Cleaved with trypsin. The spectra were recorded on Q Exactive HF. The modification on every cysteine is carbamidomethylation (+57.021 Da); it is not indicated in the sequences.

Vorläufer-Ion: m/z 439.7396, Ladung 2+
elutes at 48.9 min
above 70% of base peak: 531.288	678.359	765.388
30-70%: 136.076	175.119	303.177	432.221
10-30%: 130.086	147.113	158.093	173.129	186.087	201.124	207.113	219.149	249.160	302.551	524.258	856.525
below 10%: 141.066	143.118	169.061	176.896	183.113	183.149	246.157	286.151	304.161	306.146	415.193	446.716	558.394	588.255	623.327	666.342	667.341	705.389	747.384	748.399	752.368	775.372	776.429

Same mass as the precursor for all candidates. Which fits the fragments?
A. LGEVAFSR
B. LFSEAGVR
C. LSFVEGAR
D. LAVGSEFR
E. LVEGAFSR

C
b and y ions matched in the spectrum: 2 for A, 3 for B, 8 for C, 2 for D and 2 for E.

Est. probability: 0.99
Labelled peaks:
| m/z | ion |
|---|---|
| 765.388 | y7 |
| 678.359 | y6 |
| 531.288 | y5 |
| 432.221 | y4 |
| 175.119 | y1 |
| 303.177 | y3 |
| 173.129 | a2 |
| 158.093 | y1-NH3 |
| 201.124 | b2 |
| 286.151 | y3-NH3 |
| 183.113 | b2-H2O |
| 246.157 | y2 |
| 415.193 | y4-NH3 |
| 747.384 | y7-H2O |